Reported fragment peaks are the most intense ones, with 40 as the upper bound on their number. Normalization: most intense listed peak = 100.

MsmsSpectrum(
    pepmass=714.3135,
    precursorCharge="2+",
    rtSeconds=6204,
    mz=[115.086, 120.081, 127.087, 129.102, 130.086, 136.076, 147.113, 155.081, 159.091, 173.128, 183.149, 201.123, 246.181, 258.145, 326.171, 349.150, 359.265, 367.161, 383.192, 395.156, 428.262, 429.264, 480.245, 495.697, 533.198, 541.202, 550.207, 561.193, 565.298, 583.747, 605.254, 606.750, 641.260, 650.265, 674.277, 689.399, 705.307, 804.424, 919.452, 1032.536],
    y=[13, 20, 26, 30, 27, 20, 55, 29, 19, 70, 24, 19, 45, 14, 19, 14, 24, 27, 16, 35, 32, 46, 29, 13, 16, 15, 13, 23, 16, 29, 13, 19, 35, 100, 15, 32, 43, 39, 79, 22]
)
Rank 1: unassigned
Observed mass: 1426.612 Da

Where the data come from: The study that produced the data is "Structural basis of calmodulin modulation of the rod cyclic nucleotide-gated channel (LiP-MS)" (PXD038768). The biological source of the sample is Bos taurus. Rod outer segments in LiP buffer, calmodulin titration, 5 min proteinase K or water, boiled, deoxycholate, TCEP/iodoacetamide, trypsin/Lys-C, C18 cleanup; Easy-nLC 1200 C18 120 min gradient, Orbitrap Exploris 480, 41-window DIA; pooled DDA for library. Conditions of this sample: material: rod outer segment membranes. Digestion of the proteins employed trypsin. The measurements used Orbitrap Exploris 480 as the mass spectrometer and HCD for fragmentation.